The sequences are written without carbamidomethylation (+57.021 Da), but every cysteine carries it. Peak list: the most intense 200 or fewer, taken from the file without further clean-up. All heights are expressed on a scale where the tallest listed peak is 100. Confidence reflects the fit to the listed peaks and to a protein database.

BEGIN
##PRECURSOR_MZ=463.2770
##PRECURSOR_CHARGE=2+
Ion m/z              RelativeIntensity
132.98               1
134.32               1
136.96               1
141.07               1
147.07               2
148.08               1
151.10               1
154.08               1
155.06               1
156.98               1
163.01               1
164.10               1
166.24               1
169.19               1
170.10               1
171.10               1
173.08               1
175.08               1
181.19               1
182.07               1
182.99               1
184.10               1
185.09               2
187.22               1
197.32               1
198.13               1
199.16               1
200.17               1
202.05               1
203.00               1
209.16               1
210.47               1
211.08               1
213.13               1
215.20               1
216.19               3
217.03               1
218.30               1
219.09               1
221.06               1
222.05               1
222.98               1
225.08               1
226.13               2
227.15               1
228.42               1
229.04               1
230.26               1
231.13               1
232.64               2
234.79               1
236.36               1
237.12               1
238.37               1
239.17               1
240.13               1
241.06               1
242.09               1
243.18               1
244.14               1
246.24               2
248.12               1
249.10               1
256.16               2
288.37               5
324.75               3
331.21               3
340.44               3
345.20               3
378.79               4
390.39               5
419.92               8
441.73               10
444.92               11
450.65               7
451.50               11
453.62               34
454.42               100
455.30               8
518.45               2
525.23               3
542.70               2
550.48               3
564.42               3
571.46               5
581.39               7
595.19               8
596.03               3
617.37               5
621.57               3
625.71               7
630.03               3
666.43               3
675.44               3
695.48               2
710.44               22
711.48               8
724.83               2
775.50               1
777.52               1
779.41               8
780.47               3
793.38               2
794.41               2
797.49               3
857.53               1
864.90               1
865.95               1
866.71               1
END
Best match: SKELHAIK
Posterior probability: 98%
Calculated mass: 924.5393 Da
Share of listed intensity explained: 49%
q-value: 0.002
Organism: Mus musculus
Measured neutral mass: 924.539 Da
Order not fixed by the main ion series: L4-H5
Explained peaks:
216.19 → b2
331.21 → y3
345.20 → b3
419.92 → y7(2+)
454.42 → precursor-H2O(2+)
564.42 → y5-NH3
581.39 → y5
595.19 → b5
596.03 → b5 M+1
666.43 → b6
710.44 → y6
711.48 → y6 M+1
779.41 → b7
780.47 → b7 M+1

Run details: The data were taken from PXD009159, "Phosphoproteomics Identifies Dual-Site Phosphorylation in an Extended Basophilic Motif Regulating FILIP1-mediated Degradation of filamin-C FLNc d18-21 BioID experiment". organism=Mus musculus. Sample conditions: strain: C2; material: myotubes; treatment: electrical pulse stimulation 4 h; time: differentiation day 4; extract: streptavidin pull-down of biotinylated proteins; mixed conditions: BirA* control, BirA*-FLNc d18-21 with biotin, BirA*-FLNc d18-21 without biotin. The proteins had been digested by trypsin. Acquisition was done on LTQ Orbitrap Elite. MS2 resolution: low (0.5 m/z tolerance).